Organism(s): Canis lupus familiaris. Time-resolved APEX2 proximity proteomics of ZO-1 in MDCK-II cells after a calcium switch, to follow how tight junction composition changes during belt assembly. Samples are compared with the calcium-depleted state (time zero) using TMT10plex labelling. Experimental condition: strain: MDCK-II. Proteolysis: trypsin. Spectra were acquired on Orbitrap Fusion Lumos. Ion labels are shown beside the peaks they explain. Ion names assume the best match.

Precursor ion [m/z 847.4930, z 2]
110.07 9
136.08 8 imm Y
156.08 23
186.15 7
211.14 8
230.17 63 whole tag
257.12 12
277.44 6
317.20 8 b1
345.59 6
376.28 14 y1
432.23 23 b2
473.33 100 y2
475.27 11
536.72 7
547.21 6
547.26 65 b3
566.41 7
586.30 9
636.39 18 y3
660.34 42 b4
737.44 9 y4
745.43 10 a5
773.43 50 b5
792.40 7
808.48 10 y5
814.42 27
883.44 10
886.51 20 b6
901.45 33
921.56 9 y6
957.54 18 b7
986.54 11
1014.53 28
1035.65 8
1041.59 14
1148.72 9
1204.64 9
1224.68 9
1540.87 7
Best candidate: (tmt)-SDDLLIATYPK(tmt), 99%
Modifications: a TMT 6/10/11-plex tag on the N-terminus and a TMT 6/10/11-plex tag on K11; Mass error: +0.6 ppm; Bond coverage: 10 of 10; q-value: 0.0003; From protein: Sulfotransferase (SULT1C4, A0A8C0YZR2); Residues: 45-55; Precursor neutral mass: 1692.971 Da; Order not shown by the fragments: none